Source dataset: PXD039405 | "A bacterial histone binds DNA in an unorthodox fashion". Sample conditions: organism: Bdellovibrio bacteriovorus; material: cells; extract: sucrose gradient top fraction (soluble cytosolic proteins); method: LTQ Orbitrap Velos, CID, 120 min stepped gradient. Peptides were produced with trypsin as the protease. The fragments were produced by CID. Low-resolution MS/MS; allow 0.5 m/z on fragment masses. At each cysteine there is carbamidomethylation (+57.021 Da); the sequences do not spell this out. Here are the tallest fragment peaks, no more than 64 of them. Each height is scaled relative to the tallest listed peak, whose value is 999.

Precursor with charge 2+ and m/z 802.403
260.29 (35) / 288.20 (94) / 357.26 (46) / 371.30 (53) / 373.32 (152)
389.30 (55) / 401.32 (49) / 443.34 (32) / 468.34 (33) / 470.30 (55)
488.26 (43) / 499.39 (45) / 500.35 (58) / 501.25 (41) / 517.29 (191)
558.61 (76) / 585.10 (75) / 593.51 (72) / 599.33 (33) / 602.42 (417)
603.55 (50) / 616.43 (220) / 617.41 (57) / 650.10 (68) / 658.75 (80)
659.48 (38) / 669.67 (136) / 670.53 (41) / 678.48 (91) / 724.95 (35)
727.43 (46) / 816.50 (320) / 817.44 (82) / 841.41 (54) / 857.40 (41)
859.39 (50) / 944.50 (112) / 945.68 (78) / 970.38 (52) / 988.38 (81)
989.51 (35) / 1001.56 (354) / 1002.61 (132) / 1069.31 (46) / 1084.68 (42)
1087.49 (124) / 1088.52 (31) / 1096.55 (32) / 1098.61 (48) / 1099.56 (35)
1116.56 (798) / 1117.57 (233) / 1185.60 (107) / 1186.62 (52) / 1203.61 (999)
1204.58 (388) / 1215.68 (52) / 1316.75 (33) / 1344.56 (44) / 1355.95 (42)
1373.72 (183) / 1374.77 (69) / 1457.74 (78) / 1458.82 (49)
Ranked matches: {"VMGLSN[Deamidated]GQAEVQELK": "confident, 98%"}
PTMs: deamidation on N6 | Formula: C67H114N18O25S | Bond coverage: 13 of 14 | Protein match: Alanine--tRNA ligase (alaS, P61698) | Residues: 487-501 | Taxon: Bdellovibrio bacteriovorus | Neutral mass: 1602.791 Da | Residues the ladder does not order: V1-M2
Marked peaks:
288.20	b3
371.30	y3-H2O
373.32	a4
389.30	y3
401.32	b4
470.30	b5-H2O
488.26	b5
499.39	y4-H2O
500.35	y4-NH3
517.29	y4
599.33	y5-NH3
602.42	y11^2
616.43	y5
617.41	y5 isotope
678.48	y13-H2O^2
727.43	y6-H2O
816.50	y7
817.44	y7 isotope
841.41	b9-H2O
859.39	b9
944.50	y8
945.68	y8 isotope
970.38	b10-H2O
988.38	b10
989.51	b10 isotope
1001.56	y9
1002.61	y9 isotope
1087.49	b11
1088.52	b11 isotope
1098.61	y10-H2O
1116.56	y10
1117.57	y10 isotope
1185.60	y11-H2O
1203.61	y11
1204.58	y11 isotope
1215.68	b12
1316.75	y12
1344.56	b13
1373.72	y13
1374.77	y13 isotope
1457.74	b14
1458.82	b14 isotope